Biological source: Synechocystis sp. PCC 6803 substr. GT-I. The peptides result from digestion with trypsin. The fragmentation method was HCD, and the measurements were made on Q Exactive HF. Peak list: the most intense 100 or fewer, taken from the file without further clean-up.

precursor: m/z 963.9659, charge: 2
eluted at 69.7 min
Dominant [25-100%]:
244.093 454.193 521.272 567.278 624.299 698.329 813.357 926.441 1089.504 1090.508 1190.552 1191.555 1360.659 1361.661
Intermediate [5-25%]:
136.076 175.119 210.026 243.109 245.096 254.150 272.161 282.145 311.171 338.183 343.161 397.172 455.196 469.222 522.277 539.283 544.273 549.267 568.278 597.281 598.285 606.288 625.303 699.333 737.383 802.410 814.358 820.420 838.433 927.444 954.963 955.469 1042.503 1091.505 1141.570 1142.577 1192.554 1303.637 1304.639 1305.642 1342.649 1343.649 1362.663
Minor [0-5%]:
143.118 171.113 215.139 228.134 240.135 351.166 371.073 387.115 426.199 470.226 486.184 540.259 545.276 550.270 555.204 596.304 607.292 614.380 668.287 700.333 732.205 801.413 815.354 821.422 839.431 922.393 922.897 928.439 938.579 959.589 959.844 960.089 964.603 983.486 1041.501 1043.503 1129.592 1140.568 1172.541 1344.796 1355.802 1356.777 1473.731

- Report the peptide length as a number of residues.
  The peptide has 18 residues.

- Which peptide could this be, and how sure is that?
  [Gln->pyro-Glu]-QVADGLGLTYLDTGAMYR, probability 99%

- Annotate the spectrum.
  imm. Y at 136.076, int(VA-CO) at 143.118, int(VA) at 171.113, y1 at 175.119, int(LT) at 215.139, int(GLG) at 228.134, int(ADG) at 244.093, int(ADG) M+1 at 245.096, a3 at 254.150, int(GLT) at 272.161, b3 at 282.145, y2 at 338.183, int(VADG) at 343.161, b4 at 397.172, a5 at 426.199, b5 at 454.193, b5 M+1 at 455.196, y3 at 469.222, y3 M+1 at 470.226, a6 at 539.283, y4 at 540.259, b6-H2O at 549.267, b6-H2O M+1 at 550.270, b6 at 567.278, b6 M+1 at 568.278, a7 at 596.304, y5 at 597.281, y5 M+1 at 598.285, b7-H2O at 606.288, b7-H2O M+1 at 607.292, b7 at 624.299, b7 M+1 at 625.303, y6 at 698.329, y6 M+1 at 699.333, y6 M+2 at 700.333, b8 at 737.383, y7 at 813.357, y7 M+1 at 814.358, y7 M+2 at 815.354, b9-H2O at 820.420, b9-H2O M+1 at 821.422, b9 at 838.433, b9 M+1 at 839.431, y8 at 926.441, y8 M+1 at 927.444, y8 M+2 at 928.439, prec-H2O^2 at 954.963, prec-H2O^2 M+1 at 955.469, b10-H2O at 983.486, y9 at 1089.504, y9 M+1 at 1090.508, y9 M+2 at 1091.505, y10-H2O at 1172.541, y10 at 1190.552, y10 M+1 at 1191.555, y10 M+2 at 1192.554, y11 at 1303.637, y11 M+1 at 1304.639, y11 M+2 at 1305.642, y12-H2O at 1342.649, y12-H2O M+1 at 1343.649, y12 at 1360.659, y12 M+1 at 1361.661, y12 M+2 at 1362.663, y13 at 1473.731

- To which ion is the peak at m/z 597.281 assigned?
  For m/z 597.281, the assignment is y5: the last 5 residues (GAMYR), charge 1+.